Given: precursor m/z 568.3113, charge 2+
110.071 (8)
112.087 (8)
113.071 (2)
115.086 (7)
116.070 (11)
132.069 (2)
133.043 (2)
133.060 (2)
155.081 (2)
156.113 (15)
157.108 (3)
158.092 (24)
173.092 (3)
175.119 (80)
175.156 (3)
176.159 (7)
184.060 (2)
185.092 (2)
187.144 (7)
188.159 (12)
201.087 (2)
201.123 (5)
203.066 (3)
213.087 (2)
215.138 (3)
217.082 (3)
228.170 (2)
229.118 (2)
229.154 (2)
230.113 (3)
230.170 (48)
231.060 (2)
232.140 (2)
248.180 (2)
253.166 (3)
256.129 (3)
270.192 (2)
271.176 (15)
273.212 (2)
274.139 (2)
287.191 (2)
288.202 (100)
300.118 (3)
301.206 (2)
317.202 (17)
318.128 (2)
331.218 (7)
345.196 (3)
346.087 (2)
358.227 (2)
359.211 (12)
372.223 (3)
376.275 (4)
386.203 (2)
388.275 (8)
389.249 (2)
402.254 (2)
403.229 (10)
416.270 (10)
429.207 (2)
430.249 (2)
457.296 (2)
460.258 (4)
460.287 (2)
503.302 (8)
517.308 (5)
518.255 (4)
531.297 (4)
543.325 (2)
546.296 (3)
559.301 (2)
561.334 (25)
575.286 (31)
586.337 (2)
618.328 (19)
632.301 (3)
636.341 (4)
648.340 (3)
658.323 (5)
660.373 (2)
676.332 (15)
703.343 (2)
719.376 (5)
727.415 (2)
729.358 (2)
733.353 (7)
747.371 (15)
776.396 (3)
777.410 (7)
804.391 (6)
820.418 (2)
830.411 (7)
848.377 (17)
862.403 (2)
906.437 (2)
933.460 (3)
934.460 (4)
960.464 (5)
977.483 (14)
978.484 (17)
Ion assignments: {"175.12": "y1 +R", "288.20": "y2 +L", "389.25": "y3 +T", "460.29": "y4 +A", "561.33": "y5 +T", "777.41": "y7 +TD", "359.21": "b1 +[+229.1629]-E", "460.26": "b2 +T", "575.29": "b3 +D", "676.33": "b4 +T", "747.37": "b5 +A", "157.11": "y1-H2O", "158.09": "y1-NH3", "270.19": "y2-H2O", "271.18": "y2-NH3", "372.22": "y3-NH3", "543.33": "y5-H2O", "658.32": "b4-H2O", "729.36": "b5-H2O", "830.41": "b6-H2O", "331.22": "a1", "648.34": "a4", "719.38": "a5", "559.30": "parent-H2O²⁺", "155.08": "TA-H2O internal", "173.09": "TA internal", "187.14": "TL-CO internal", "215.14": "TL internal", "217.08": "TD internal", "256.13": "TAT-H2O internal", "274.14": "TAT internal", "300.12": "TDT-H2O internal", "318.13": "TDT internal", "112.09": "immonium R-NH3", "230.17": "cleaved tag"}
Candidates, best first:
  [+229.1629]-ETDTATLR [0.99]
Chemical formula: C44[13C]4H83N12[15N]O18
Monoisotopic mass: 1134.6084 Da
Precursor error: -0.3 ppm
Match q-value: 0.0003
Source protein: Nesprin-2 (SYNE2, Q8WXH0)
Protein positions: 5020-5027
Protein's organism: Homo sapiens
Neutral mass: 1134.608 Da
Residues the ladder does not order: none

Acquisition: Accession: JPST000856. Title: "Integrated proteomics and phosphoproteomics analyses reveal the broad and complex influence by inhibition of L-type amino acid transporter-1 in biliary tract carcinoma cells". The sample was sourced from Homo sapiens. Sample details: strain: KKU-100; material: biliary tract cancer cells; extract: whole proteome. enzyme=trypsin. For these measurements the instrument was Q Exactive.